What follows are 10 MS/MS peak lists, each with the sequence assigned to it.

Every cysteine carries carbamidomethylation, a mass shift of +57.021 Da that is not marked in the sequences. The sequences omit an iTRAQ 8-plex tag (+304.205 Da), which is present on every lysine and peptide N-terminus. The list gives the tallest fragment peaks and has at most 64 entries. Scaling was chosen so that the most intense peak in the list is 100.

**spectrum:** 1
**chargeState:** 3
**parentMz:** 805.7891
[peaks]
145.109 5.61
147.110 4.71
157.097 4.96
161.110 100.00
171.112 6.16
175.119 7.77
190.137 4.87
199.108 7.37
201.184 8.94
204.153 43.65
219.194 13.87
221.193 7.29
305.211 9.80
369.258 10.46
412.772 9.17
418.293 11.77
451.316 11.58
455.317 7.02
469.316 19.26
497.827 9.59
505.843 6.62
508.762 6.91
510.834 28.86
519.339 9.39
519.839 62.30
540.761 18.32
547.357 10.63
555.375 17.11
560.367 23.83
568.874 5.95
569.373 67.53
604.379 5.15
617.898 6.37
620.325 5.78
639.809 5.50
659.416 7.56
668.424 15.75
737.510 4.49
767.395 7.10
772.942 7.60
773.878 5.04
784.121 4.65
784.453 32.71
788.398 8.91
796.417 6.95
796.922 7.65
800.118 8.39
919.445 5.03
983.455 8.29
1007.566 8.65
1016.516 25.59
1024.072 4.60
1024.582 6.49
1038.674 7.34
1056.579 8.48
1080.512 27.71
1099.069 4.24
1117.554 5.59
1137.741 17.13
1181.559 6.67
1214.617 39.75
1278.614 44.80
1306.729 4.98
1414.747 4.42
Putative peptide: KSLTVPTPSEFAAM(ox)GVR
Confidence: 0.99
Peak identities:
m/z 175.119: y1
m/z 620.325: y6
m/z 767.395: y7
m/z 983.455: y9
m/z 1080.512: y10
m/z 540.761: y10^2
m/z 1181.559: y11
m/z 1278.614: y12
m/z 639.809: y12^2
m/z 796.417: y15^2
m/z 737.510: b1
m/z 369.258: b1^2
m/z 412.772: b2^2
m/z 469.316: b3^2
m/z 1038.674: b4
m/z 519.839: b4^2
m/z 1137.741: b5
m/z 569.373: b5^2
m/z 617.898: b6^2
m/z 668.424: b7^2
m/z 1016.516: y10-64
m/z 508.762: y10-64^2
m/z 1117.554: y11-64
m/z 1214.617: y12-64
m/z 510.834: b4-18^2
m/z 560.367: b5-18^2
m/z 659.416: b7-18^2
m/z 784.453: prec-64^3
m/z 800.118: prec-17^3
m/z 157.097: internal GV
m/z 171.112: internal PT-28
m/z 199.108: internal PT
m/z 305.211: cleaved tag
m/z 796.922: y15^2 13C

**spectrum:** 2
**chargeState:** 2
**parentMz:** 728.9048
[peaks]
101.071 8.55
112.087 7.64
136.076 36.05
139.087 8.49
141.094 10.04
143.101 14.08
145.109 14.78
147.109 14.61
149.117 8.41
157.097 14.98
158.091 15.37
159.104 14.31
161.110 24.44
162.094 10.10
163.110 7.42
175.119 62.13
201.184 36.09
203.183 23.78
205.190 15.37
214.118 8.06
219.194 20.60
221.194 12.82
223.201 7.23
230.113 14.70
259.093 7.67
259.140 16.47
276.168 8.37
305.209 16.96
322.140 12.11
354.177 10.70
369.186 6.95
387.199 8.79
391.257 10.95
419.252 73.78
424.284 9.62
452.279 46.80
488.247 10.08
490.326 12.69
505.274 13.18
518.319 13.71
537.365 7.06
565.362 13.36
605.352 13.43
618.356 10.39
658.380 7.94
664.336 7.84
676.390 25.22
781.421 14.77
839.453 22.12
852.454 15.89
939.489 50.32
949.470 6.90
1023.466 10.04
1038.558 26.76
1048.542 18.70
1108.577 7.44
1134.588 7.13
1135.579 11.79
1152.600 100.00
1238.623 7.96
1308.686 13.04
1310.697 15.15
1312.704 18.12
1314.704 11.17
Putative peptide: NVSAYLTQTR
Confidence: 0.99
Peak identities:
m/z 175.119: y1
m/z 276.168: y2
m/z 505.274: y4
m/z 618.356: y5
m/z 781.421: y6
m/z 852.454: y7
m/z 939.489: y8
m/z 1038.558: y9
m/z 419.252: b1
m/z 518.319: b2
m/z 605.352: b3
m/z 676.390: b4
m/z 839.453: b5
m/z 158.091: y1-17
m/z 259.140: y2-17
m/z 387.199: y3-17
m/z 488.247: y4-17
m/z 658.380: b4-18
m/z 391.257: a1
m/z 490.326: a2
m/z 230.113: internal TQ
m/z 322.140: internal SAY
m/z 101.071: immonium Q
m/z 112.087: immonium R-17
m/z 136.076: immonium Y

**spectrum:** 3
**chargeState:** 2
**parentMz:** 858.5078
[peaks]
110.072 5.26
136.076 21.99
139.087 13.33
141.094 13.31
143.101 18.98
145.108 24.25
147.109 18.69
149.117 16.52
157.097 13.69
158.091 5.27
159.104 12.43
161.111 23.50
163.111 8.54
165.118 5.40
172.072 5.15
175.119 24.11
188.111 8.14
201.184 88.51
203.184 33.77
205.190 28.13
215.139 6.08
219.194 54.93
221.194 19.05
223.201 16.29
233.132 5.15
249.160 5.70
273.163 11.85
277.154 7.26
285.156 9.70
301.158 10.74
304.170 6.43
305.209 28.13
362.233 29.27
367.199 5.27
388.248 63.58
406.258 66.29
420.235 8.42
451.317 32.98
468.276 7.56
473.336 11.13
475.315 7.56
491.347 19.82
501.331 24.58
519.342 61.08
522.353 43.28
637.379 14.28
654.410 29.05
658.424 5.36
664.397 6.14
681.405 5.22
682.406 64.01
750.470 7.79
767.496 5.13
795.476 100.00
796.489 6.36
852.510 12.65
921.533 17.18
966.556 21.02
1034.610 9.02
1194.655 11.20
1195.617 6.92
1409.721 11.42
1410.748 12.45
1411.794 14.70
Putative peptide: TLYLGNLDAK
Confidence: 0.99
Peak identities:
m/z 451.317: y1
m/z 522.353: y2
m/z 637.379: y3
m/z 750.470: y4
m/z 921.533: y6
m/z 1034.610: y7
m/z 406.258: b1
m/z 519.342: b2
m/z 682.406: b3
m/z 852.510: b5
m/z 966.556: b6
m/z 1194.655: b8
m/z 501.331: b2-18
m/z 664.397: b3-18
m/z 491.347: a2
m/z 654.410: a3
m/z 172.072: internal GN
m/z 249.160: internal LY-28
m/z 277.154: internal LY
m/z 285.156: internal LGN
m/z 136.076: immonium Y
m/z 305.209: cleaved tag

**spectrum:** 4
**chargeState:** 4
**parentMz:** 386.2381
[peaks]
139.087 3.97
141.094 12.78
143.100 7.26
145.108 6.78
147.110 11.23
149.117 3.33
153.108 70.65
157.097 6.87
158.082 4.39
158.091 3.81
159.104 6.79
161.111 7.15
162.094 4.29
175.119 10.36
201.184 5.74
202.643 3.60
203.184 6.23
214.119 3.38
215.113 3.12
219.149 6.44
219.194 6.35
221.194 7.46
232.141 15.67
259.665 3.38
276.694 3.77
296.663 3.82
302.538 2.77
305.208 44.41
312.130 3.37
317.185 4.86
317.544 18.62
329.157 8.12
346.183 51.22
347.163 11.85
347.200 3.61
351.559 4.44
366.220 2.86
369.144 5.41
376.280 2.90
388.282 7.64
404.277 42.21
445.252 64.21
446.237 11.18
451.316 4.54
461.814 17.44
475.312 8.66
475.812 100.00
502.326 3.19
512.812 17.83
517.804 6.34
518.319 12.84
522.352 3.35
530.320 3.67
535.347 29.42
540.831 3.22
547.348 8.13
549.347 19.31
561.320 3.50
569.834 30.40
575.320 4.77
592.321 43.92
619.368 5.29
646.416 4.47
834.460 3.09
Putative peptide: VNKFVNGR
Confidence: 0.99
Peak identities:
m/z 175.119: y1
m/z 232.141: y2
m/z 346.183: y3
m/z 445.252: y4
m/z 592.321: y5
m/z 296.663: y5^2
m/z 512.812: y6^2
m/z 569.834: y7^2
m/z 404.277: b1
m/z 518.319: b2
m/z 475.812: b3^2
m/z 549.347: b4^2
m/z 158.091: y1-17
m/z 215.113: y2-17
m/z 329.157: y3-17
m/z 561.320: y7-17^2
m/z 540.831: b4-17^2
m/z 376.280: a1
m/z 214.119: internal VN
m/z 547.348: internal NK

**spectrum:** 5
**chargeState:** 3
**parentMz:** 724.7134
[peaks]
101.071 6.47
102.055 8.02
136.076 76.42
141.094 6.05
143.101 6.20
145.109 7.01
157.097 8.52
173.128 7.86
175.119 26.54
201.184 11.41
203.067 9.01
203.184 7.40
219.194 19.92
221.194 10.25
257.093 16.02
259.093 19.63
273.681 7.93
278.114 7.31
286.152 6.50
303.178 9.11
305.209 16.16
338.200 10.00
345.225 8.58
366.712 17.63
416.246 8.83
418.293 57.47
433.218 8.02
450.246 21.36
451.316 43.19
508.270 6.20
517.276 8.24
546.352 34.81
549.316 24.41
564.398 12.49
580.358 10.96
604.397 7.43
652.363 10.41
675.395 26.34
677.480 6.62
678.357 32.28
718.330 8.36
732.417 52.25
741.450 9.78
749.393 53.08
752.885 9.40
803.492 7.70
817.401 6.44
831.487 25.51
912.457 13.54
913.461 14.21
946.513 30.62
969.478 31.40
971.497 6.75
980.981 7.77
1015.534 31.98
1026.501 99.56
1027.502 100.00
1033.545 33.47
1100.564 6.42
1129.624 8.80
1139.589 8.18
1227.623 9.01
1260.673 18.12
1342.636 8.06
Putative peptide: IQEGVDSLGGYAEVFQR
Confidence: 0.99
Peak identities:
m/z 175.119: y1
m/z 303.178: y2
m/z 450.246: y3
m/z 549.316: y4
m/z 678.357: y5
m/z 749.393: y6
m/z 912.457: y7
m/z 969.478: y8
m/z 1026.501: y9
m/z 1139.589: y10
m/z 418.293: b1
m/z 546.352: b2
m/z 675.395: b3
m/z 732.417: b4
m/z 831.487: b5
m/z 946.513: b6
m/z 1033.545: b7
m/z 1260.673: b10
m/z 286.152: y2-17
m/z 433.218: y3-17
m/z 1015.534: b7-18
m/z 803.492: a5
m/z 157.097: internal GV
m/z 203.067: internal DS
m/z 278.114: internal GGY
m/z 101.071: immonium Q
m/z 102.055: immonium E
m/z 136.076: immonium Y
m/z 913.461: y7 13C
m/z 1027.502: y9 13C

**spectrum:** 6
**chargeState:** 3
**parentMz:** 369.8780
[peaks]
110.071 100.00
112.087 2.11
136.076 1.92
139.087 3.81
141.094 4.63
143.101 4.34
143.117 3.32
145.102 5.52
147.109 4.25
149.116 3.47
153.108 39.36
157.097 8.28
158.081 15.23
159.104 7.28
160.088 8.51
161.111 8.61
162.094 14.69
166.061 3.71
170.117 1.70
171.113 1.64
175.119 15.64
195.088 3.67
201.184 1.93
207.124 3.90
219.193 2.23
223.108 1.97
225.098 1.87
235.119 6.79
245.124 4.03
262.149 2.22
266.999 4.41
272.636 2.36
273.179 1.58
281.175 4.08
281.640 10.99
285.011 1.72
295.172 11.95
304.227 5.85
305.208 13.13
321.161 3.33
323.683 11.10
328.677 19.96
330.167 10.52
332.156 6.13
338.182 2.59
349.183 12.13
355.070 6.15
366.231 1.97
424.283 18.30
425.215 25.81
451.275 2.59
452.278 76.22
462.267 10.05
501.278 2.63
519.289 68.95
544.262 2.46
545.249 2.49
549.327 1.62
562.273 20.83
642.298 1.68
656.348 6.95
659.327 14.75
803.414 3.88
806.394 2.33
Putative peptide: FHGISSR
Confidence: 0.99
Peak identities:
m/z 175.119: y1
m/z 262.149: y2
m/z 349.183: y3
m/z 462.267: y4
m/z 519.289: y5
m/z 656.348: y6
m/z 328.677: y6^2
m/z 452.278: b1
m/z 295.172: b2^2
m/z 323.683: b3^2
m/z 245.124: y2-17
m/z 332.156: y3-17
m/z 501.278: y5-18
m/z 424.283: a1
m/z 143.117: internal GI-28
m/z 171.113: internal GI
m/z 195.088: internal HG
m/z 110.071: immonium H
m/z 112.087: immonium R-17

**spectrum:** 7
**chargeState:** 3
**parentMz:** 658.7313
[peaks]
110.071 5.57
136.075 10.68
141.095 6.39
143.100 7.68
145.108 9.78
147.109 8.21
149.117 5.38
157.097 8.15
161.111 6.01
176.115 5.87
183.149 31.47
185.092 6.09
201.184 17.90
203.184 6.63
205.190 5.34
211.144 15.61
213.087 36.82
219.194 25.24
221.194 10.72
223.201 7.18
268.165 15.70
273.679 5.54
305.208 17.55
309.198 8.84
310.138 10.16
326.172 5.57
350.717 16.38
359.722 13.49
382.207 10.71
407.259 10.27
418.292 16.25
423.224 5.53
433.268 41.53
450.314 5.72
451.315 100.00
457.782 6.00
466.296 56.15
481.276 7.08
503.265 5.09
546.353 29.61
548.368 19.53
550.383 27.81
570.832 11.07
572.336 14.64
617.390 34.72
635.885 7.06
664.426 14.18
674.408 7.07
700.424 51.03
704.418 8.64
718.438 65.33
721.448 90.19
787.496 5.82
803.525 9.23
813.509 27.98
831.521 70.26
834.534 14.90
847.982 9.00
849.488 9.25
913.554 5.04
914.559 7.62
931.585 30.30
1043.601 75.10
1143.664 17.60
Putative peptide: QLATLPDPLGNVK
Confidence: 0.99
Peak identities:
m/z 451.315: y1
m/z 550.383: y2
m/z 664.426: y3
m/z 721.448: y4
m/z 834.534: y5
m/z 931.585: y6
m/z 466.296: y6^2
m/z 1143.664: y8
m/z 572.336: y8^2
m/z 433.268: b1
m/z 546.353: b2
m/z 617.390: b3
m/z 718.438: b4
m/z 831.521: b5
m/z 1043.601: b7
m/z 704.418: y4-17
m/z 914.559: y6-17
m/z 457.782: y6-17^2
m/z 700.424: b4-18
m/z 813.509: b5-18
m/z 803.525: a5
m/z 183.149: internal LP-28
m/z 185.092: internal PD-28
m/z 211.144: internal LP
m/z 213.087: internal PD
m/z 268.165: internal PLG
m/z 310.138: internal PDP
m/z 326.172: internal LPD
m/z 382.207: internal PLGN
m/z 423.224: internal LPDP
m/z 481.276: internal PLGNV

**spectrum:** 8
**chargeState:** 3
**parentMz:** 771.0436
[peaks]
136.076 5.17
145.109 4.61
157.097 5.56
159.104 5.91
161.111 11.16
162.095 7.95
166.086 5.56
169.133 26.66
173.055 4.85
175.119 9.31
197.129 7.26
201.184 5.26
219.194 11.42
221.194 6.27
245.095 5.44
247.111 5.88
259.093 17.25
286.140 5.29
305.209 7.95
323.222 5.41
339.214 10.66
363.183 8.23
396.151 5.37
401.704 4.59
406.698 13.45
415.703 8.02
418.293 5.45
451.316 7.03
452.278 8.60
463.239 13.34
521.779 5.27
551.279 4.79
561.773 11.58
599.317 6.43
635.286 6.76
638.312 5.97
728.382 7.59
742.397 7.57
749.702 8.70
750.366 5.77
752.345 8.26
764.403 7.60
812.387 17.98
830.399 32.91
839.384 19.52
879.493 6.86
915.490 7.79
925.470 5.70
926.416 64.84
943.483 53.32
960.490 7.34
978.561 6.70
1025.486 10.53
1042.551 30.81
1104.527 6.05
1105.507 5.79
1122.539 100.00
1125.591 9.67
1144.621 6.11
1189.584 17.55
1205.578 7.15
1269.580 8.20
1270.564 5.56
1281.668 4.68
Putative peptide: FM(ox)SGSLVM(ox)PVSSNSTTSSR
Confidence: 0.99
Peak identities:
m/z 175.119: y1
m/z 551.279: y5
m/z 638.312: y6
m/z 752.345: y7
m/z 839.384: y8
m/z 926.416: y9
m/z 1025.486: y10
m/z 1122.539: y11
m/z 561.773: y11^2
m/z 1269.580: y12
m/z 635.286: y12^2
m/z 452.278: b1
m/z 599.317: b2
m/z 830.399: b5
m/z 943.483: b6
m/z 1042.551: b7
m/z 1189.584: b8
m/z 1104.527: y11-18
m/z 1105.507: y11-17
m/z 1205.578: y12-64
m/z 812.387: b5-18
m/z 925.470: b6-18
m/z 978.561: b7-64
m/z 1125.591: b8-64
m/z 915.490: a6
m/z 169.133: internal PV-28
m/z 197.129: internal PV
m/z 245.095: internal M(ox)P
m/z 247.111: internal VM(ox)

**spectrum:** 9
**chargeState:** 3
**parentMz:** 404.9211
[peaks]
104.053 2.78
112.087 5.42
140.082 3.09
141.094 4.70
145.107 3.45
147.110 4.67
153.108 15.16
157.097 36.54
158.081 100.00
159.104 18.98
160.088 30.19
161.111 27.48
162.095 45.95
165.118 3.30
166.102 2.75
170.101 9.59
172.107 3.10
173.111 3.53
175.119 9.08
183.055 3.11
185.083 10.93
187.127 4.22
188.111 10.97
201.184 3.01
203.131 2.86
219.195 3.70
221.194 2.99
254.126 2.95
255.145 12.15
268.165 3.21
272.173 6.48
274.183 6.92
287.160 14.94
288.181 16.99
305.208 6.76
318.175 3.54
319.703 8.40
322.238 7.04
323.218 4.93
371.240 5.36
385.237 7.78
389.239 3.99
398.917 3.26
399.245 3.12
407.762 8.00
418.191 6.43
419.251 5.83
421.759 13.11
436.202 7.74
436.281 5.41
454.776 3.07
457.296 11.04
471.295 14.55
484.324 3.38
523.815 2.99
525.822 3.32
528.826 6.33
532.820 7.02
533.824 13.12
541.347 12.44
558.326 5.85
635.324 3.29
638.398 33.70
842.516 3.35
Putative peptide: NRPGLVPR
Confidence: 0.99
Peak identities:
m/z 175.119: y1
m/z 272.173: y2
m/z 371.240: y3
m/z 484.324: y4
m/z 541.347: y5
m/z 638.398: y6
m/z 319.703: y6^2
m/z 419.251: b1
m/z 288.181: b2^2
m/z 842.516: b5
m/z 421.759: b5^2
m/z 471.295: b6^2
m/z 255.145: y2-17
m/z 389.239: y7-17^2
m/z 558.326: b2-17
m/z 398.917: prec-18^3
m/z 399.245: prec-17^3
m/z 268.165: internal PGL
m/z 112.087: immonium R-17

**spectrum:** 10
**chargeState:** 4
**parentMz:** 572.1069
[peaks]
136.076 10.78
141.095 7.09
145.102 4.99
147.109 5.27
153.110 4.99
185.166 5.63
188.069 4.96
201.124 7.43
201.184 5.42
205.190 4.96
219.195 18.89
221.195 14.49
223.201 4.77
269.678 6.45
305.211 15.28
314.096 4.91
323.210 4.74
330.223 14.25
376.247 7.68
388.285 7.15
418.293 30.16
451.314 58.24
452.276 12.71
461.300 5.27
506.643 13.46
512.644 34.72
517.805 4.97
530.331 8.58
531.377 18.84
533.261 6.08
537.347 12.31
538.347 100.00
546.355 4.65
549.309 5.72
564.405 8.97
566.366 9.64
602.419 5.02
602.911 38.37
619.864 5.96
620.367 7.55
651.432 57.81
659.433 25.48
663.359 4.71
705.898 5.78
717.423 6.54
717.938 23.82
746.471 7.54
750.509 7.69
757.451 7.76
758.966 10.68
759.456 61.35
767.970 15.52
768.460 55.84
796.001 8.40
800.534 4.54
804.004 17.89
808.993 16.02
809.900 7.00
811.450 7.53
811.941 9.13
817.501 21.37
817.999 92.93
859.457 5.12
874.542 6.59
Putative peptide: LLQLKDDTVISK
Confidence: 0.99
Peak identities:
m/z 451.314: y1
m/z 538.347: y2
m/z 269.678: y2^2
m/z 651.432: y3
m/z 750.509: y4
m/z 757.451: y8^2
m/z 418.293: b1
m/z 531.377: b2
m/z 659.433: b3
m/z 602.911: b5^2
m/z 717.938: b7^2
m/z 768.460: b8^2
m/z 817.999: b9^2
m/z 874.542: b10^2
m/z 759.456: b8-18^2
m/z 808.993: b9-18^2
m/z 201.124: internal TV
m/z 663.359: internal KDD
m/z 305.211: cleaved tag

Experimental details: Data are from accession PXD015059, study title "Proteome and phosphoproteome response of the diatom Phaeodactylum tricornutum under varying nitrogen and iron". Biological source: Phaeodactylum tricornutum. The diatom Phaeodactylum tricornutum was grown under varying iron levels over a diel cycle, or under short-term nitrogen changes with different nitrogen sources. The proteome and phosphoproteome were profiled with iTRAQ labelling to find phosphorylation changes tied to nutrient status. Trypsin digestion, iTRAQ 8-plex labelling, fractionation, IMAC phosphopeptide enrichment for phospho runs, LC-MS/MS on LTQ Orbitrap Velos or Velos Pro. The digestion used trypsin. Which instrument? LTQ Orbitrap Velos.